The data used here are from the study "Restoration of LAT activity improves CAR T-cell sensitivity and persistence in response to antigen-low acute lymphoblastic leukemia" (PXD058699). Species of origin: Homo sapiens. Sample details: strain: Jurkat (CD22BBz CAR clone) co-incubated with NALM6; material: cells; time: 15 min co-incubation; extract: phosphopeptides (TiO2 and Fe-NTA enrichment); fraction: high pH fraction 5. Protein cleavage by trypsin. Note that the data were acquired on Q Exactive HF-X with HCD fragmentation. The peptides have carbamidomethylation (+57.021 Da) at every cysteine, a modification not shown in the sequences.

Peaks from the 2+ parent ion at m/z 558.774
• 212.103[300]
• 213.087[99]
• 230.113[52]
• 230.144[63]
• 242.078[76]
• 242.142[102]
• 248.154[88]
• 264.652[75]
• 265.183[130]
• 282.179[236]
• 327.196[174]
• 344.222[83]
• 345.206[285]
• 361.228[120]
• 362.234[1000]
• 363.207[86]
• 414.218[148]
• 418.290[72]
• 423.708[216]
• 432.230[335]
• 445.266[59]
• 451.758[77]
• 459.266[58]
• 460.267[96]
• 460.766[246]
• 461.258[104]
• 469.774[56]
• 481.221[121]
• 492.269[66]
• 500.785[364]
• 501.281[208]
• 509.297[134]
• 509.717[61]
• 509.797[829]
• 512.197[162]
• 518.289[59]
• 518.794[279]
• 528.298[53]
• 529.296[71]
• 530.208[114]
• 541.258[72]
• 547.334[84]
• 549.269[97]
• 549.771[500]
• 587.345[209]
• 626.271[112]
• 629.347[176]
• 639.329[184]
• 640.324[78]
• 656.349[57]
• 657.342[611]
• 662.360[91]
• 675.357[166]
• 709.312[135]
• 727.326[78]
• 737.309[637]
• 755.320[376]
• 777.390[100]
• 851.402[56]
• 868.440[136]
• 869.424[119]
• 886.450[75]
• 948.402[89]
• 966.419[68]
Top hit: EAR(+6.02)S(+79.97)PQPNK(+4.03)
ID confidence: 0.99
Mods: a heavy SILAC label on R3, phosphorylation on S4 and a SILAC label on K9
Chemical formula: C36[13C]6H68[2H]4N15O18P
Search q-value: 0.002
Protein's organism: Homo sapiens
Neutral mass: 1115.533 Da
Fragment assignments: 212.103 int PN, 248.154 y2-NH3, 265.183 y2, 344.222 y3-H2O, 345.206 y3-NH3, 362.234 y3, 363.207 b3, 432.230 b4-H3PO4, 445.266 y8-H3PO4++, 509.797 parent-H3PO4++, 512.197 b4-H2O, 530.208 b4, 549.771 parent-H2O++, 587.345 y5, 657.342 b6-H3PO4, 727.326 a6, 737.309 b6-H2O, 755.320 b6, 868.440 b8-H3PO4, 948.402 b8-H2O, 966.419 b8